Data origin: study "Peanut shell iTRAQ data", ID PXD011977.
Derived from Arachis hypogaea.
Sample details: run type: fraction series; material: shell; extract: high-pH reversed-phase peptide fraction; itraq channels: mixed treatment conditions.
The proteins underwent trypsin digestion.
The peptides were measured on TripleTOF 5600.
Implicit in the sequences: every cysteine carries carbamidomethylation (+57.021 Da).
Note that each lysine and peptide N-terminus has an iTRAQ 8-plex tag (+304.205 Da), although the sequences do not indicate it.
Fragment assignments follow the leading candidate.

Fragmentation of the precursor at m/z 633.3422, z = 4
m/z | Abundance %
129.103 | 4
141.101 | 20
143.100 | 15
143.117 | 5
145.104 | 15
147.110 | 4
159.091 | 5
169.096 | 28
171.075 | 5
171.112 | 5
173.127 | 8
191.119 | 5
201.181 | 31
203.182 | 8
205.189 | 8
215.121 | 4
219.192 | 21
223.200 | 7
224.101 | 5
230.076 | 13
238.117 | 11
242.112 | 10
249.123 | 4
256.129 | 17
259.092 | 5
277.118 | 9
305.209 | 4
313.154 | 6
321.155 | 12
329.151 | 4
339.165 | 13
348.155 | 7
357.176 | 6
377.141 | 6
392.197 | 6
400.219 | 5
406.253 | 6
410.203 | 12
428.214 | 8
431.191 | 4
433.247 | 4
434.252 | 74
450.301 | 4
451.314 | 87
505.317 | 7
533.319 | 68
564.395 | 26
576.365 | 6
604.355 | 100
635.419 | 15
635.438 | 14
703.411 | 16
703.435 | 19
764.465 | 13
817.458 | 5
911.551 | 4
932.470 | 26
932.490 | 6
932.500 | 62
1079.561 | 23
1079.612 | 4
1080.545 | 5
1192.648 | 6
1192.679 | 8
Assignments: [(604.355, "b3"), (451.314, "y1"), (434.252, "b1"), (533.319, "b2"), (932.500, "b6"), (169.096, "int. PA"), (564.395, "y2"), (1079.561, "b7"), (141.101, "int. PA-CO"), (703.435, "b4"), (256.129, "int. PAS"), (635.438, "y3"), (764.465, "y4"), (230.076, "int. ND"), (238.117, "int. PAS-H2O"), (277.118, "int. FE"), (428.214, "int. PASTA"), (348.155, "int. AFE"), (505.317, "a2"), (357.176, "int. PAST"), (1192.648, "b8"), (406.253, "a1"), (377.141, "int. NDF"), (576.365, "a3"), (171.112, "int. VA"), (817.458, "b5"), (143.117, "int. VA-CO"), (305.209, "whole tag"), (249.123, "int. FE-CO"), (911.551, "y5")]
First choice: EVAVNDFLPASTAFEAIK (0.99)
PTMs: only the fixed ones | Formula: C102[13C]14H184N26[15N]2O34 | Theoretical neutral mass: 2529.3940 Da | Error: -21.4 ppm | Intensity explained: 68% | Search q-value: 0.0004 | From protein: inorganic diphosphatase (Ahy_B06g082007, A0A444YMT7) | Location: 257-274 | Neutral mass: 2529.340 Da